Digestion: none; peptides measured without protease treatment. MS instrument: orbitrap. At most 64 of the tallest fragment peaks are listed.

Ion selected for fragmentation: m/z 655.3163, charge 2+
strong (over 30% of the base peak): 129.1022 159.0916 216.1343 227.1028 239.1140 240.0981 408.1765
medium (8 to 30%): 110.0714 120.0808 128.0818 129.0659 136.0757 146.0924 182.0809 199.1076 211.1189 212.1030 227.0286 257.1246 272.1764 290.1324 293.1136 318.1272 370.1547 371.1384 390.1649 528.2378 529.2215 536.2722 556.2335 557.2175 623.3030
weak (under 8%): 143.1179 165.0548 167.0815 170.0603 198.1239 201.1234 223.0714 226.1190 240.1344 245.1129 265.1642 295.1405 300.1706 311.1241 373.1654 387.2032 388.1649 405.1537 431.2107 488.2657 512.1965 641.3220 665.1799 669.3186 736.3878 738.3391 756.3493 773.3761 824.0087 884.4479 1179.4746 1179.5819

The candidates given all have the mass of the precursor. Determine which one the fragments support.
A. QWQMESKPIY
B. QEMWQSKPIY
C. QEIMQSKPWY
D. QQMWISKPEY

Choice D (QQMWISKPEY). Matched ions (b and y): 2 for A, 1 for B, 1 for C and 8 for D.

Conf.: 0.99
Fragment assignments: 136.0757 (immonium Y); 159.0916 (immonium W); 182.0809 (y1); 198.1239 (SK-H2O internal); 199.1076 (PE-CO internal); 201.1234 (IS internal); 216.1343 (SK internal); 227.1028 (PE internal); 239.1140 (b2-H2O); 240.0981 (b2-NH3); 257.1246 (b2); 272.1764 (WI-CO internal); 290.1324 (MW-CO internal); 293.1136 (y2-H2O); 300.1706 (WI internal); 311.1241 (y2); 318.1272 (MW internal); 370.1547 (b3-H2O); 371.1384 (b3-NH3); 387.2032 (WIS internal); 388.1649 (b3); 390.1649 (y3-H2O); 408.1765 (y3); 431.2107 (MWI internal); 536.2722 (y4); 556.2335 (b4-H2O); 557.2175 (b4-NH3); 623.3030 (y5); 669.3186 (b5-H2O); 736.3878 (y6); 756.3493 (b6-H2O); 884.4479 (b7-H2O)